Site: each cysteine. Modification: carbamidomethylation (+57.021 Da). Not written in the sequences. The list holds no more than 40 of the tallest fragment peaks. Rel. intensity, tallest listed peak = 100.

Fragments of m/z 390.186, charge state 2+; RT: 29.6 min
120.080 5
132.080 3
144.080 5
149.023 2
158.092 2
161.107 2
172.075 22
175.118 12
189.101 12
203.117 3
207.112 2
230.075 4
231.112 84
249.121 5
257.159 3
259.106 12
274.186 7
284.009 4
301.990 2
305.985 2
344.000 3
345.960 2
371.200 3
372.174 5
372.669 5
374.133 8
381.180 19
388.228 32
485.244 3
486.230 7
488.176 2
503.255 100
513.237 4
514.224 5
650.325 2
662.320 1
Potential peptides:
  [+42.0106]-SFDNVR	0.99
Calculated mass: 778.3610 Da
Explained intensity: 58%
Bond coverage: 5 of 5
Order not fixed by the main ion series: none
Annotated peaks: 175.12 = y1+ | 274.19 = y2+ | 388.23 = y3+ | 503.26 = y4+ | 650.33 = y5+ | 158.09 = y1-NH3+ | 257.16 = y2-NH3+ | 371.20 = y3-NH3+ | 485.24 = y4-H2O+ | 486.23 = y4-NH3+ | 259.11 = b2-H2O+ | 374.13 = b3-H2O+ | 488.18 = b4-H2O+ | 249.12 = a2+ | 381.18 = parent-H2O++ | 230.08 = internal DN | 120.08 = imm F

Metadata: Species: Homo sapiens. Proteins were proteolysed with trypsin. For these spectra the fragmentation method was HCD.